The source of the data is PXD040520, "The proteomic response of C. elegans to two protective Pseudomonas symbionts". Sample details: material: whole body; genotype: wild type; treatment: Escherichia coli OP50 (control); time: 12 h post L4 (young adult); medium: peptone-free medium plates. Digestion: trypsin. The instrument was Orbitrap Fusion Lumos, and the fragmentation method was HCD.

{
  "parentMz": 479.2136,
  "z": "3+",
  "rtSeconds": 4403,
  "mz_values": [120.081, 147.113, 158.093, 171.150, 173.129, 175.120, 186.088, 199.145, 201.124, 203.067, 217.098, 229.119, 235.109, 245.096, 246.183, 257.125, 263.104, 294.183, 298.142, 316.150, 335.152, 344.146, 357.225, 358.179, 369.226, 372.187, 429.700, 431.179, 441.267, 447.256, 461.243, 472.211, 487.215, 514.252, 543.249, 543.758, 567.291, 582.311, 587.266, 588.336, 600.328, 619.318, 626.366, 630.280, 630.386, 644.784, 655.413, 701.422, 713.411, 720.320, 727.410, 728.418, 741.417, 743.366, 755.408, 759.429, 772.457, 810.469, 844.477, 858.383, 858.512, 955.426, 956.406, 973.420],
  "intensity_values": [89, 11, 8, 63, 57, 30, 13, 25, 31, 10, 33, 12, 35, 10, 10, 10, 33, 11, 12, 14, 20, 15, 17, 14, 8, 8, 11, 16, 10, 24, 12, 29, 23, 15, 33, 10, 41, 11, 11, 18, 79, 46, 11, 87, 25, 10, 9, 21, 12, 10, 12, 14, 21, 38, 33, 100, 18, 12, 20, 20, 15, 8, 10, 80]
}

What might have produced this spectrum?
FDSIDDLSAHC(cam)R
Probability: 0.99
Lower-ranked matches: none in contention

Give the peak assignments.
immonium F = 120.081, y5 = 630.280, y8 = 973.420, y6 = 743.366, a2 = 235.109, y4 = 543.249, b2 = 263.104, y1 = 175.120, y3 = 472.211, y8++ = 487.215, y2 = 335.152, int(DSID) = 431.179, int(IDD) = 344.146, int(DSI) = 316.150, int(DSI-H2O) = 298.142, y7++ = 429.700, y11++ = 644.784, y9++ = 543.758, b2-H2O = 245.096, y6++ = 372.187, y1-NH3 = 158.093